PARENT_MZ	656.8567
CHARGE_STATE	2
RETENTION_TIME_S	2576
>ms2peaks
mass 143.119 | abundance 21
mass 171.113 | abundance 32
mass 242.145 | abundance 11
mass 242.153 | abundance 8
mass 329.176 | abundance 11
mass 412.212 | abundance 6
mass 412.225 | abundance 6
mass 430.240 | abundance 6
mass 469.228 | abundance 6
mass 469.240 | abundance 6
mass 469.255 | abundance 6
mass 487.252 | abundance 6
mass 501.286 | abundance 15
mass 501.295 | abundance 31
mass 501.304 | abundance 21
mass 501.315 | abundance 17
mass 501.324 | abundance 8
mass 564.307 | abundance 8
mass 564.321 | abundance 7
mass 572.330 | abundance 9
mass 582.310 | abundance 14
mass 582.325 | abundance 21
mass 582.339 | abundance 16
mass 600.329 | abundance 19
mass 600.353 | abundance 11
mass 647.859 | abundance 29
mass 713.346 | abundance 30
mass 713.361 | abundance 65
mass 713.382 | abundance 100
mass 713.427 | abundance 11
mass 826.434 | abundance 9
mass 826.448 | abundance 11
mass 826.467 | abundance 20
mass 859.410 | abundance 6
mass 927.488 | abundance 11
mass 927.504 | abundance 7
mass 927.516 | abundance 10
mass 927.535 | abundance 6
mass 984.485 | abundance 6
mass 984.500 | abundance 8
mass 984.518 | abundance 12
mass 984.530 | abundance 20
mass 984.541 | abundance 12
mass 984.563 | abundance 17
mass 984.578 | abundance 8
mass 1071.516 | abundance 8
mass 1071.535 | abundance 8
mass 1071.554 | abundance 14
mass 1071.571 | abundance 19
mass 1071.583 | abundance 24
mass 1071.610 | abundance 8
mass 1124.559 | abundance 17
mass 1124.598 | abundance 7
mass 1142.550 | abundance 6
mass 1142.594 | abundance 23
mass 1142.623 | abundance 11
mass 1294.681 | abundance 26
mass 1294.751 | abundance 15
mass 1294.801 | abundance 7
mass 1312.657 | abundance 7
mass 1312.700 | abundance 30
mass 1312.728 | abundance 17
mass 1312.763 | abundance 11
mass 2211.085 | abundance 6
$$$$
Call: GIASGTIPDPGSLK
P(correct): 0.99
Other contenders: none
Modifications: none
Chemical formula: C57H97N15O20
Mass error: -3.5 ppm
Explained intensity: 36%
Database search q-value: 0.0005
Marked peaks: a2 (143.119), b2 (171.113), b3 (242.153), b6-H2O (469.240), b6 (487.252), y5 (501.304), b7-H2O (582.325), b7 (600.329), precursor-H2O^2+ (647.859), y7 (713.382), y8 (826.467), y9 (927.516), y10 (984.541), y11 (1071.571), y12-H2O (1124.598), y12 (1142.594)

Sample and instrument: In terms of species, the sample is from Gossypium hirsutum. Alkaline protein extraction and acid precipitation, then 0.34 M phosphoric acid in 95% ethanol gossypol removal. Filter-based trypsin digestion. Nano-LC C18, 75 min gradient, TripleTOF 6600 data-dependent acquisition, top 30 precursors. Protein cleavage by trypsin. Data were collected on TripleTOF 6600.